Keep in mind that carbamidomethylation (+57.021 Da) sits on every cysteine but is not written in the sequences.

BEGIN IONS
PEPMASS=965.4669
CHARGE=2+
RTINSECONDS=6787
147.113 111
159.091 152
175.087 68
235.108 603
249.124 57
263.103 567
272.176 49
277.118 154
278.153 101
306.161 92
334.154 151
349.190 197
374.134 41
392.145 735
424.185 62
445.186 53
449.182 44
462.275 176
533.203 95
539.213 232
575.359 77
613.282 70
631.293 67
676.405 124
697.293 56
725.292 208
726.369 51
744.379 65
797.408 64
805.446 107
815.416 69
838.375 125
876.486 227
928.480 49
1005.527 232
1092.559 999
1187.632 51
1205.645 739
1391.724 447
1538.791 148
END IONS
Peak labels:
147.113 y1 +K
278.153 y2 +M
349.190 y3 +A
462.275 y4 +L
575.359 y5 +L
676.405 y6 +T
805.446 y7 +E
876.486 y8 +A
1005.527 y9 +E
1092.559 y10 +S
1205.645 y11 +L
1391.724 y12 +W
1538.791 y13 +F
263.103 b2 +DF
392.145 b3 +E
539.213 b4 +F
725.292 b5 +W
838.375 b6 +L
1187.632 y11-H2O
374.134 b3-H2O
235.108 a2
697.293 a5
249.124 internal-FE-CO
277.118 internal-FE
306.161 internal-FW-CO
334.154 internal-FW
424.185 internal-FEF
159.091 immonium W
First choice: DFEFWLSEAETLLAMK
Confidence in the match: very high
Also possible: nothing close
Mods: none
Chemical formula: C90H132N18O27S
Precursor error: -1.9 ppm
Intensity explained: 90%
Bond coverage: 14 of 15
From protein: Spectrin alpha chain, erythrocytic 1 (SPTA1, P02549)
Protein positions: 1618-1633
Species: Homo sapiens

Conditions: Sample: Homo sapiens. Conditions of this sample: material: lung tissue; clinical group: adjacent non-malignant lung tissue; method: nanoLC-MS/MS, Q Exactive Plus, data-dependent, label-free. The protease used was trypsin. Fragmentation method: HCD.